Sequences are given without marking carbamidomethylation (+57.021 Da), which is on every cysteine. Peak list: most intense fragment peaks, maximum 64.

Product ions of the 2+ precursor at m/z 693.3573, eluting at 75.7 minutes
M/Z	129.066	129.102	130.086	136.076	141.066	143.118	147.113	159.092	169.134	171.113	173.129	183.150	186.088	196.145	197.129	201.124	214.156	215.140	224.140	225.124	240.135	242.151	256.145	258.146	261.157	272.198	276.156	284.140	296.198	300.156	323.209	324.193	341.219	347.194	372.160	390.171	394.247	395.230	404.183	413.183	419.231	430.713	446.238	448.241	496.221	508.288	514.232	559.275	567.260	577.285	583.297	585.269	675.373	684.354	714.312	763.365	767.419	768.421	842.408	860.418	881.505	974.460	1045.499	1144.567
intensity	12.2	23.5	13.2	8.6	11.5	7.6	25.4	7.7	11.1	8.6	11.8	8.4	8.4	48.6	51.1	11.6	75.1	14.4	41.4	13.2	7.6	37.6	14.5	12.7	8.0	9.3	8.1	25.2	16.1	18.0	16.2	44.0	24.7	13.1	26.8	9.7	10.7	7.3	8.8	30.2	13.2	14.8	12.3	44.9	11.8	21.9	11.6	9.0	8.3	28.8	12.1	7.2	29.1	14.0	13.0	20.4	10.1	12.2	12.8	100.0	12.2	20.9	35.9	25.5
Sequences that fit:
* QLVANPWETAEK | very high, 99%
Modified residues: none
Calculated monoisotopic mass: 1384.6987 Da
Precursor mass error: +1.0 ppm
Taxon: Fusobacterium nucleatum
Neutral mass: 1384.700 Da
Order not fixed by the main ion series: Q1-L2
Ion assignments:
y1-H2O: 129.10
y1-NH3: 130.09
internal VA-CO: 143.12
y1: 147.11
W immonium: 159.09
internal VA: 171.11
internal AN: 186.09
a2: 214.16
b2-H2O: 224.14
b2-NH3: 225.12
b2: 242.15
internal PW-CO: 256.15
y2-H2O: 258.15
y2: 276.16
internal PW: 284.14
b3-H2O: 323.21
b3-NH3: 324.19
b3: 341.22
y3: 347.19
b4-H2O: 394.25
b4-NH3: 395.23
internal PWE: 413.18
y7^2+: 430.71
y4: 448.24
b5-H2O: 508.29
internal PWET: 514.23
y5-H2O: 559.28
y5: 577.29
internal PWETA: 585.27
precursor-H2O^2+: 684.35
internal PWETAE: 714.31
y6: 763.37
y7-H2O: 842.41
y7: 860.42
y8: 974.46
y9: 1045.50
y10: 1144.57

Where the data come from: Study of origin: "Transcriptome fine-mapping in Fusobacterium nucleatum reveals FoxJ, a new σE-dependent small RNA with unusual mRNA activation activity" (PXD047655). The sample is from Fusobacterium nucleatum subsp. nucleatum ATCC 23726. Sample conditions: strain: ATCC 23726; material: cells; genome: NZ_CP028109.1. Cleaved with trypsin. The instrument in this experiment was Orbitrap Fusion; ions were fragmented by HCD.